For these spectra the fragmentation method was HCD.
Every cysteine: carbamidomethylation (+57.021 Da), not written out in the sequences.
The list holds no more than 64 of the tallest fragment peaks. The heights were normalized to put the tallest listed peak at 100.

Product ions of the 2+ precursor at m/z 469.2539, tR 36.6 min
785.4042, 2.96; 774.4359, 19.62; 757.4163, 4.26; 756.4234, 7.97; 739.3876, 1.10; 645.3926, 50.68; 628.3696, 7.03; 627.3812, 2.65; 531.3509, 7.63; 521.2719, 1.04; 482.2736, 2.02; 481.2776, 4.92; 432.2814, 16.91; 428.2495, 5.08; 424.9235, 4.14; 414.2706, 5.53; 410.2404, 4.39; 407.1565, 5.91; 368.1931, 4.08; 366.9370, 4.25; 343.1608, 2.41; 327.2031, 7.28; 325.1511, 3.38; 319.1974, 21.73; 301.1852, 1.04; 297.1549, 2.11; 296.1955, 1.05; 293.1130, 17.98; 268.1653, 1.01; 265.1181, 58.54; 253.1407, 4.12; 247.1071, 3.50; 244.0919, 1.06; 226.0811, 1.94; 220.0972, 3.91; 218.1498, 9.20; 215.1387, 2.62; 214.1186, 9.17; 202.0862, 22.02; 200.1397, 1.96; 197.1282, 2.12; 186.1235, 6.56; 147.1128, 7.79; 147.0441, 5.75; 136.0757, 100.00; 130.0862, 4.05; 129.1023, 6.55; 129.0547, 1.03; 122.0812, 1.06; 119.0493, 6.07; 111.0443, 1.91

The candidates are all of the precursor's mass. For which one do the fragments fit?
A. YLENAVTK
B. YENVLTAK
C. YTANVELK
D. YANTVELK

B fits best.

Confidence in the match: very strong, 99%
Fragment ions: 136.0757 -> immonium Y; 265.1181 -> a2; 645.3926 -> y6; 319.1974 -> y3; 774.4359 -> y7; 293.1130 -> b2; 432.2814 -> y4; 218.1498 -> y2; 214.1186 -> NV internal; 756.4234 -> y7-H2O; 147.1128 -> y1; 531.3509 -> y5; 327.2031 -> NVL internal; 628.3696 -> y6-NH3; 186.1235 -> NV-CO internal; 129.1023 -> y1-H2O; 407.1565 -> b3; 414.2706 -> y4-H2O; 428.2495 -> NVLT internal; 757.4163 -> y7-NH3; 130.0862 -> y1-NH3; 325.1511 -> ENV-H2O internal; 627.3812 -> y6-H2O; 215.1387 -> LT internal; 343.1608 -> ENV internal; 197.1282 -> LT-H2O internal; 200.1397 -> y2-H2O; 226.0811 -> EN-H2O internal; 244.0919 -> EN internal; 301.1852 -> y3-H2O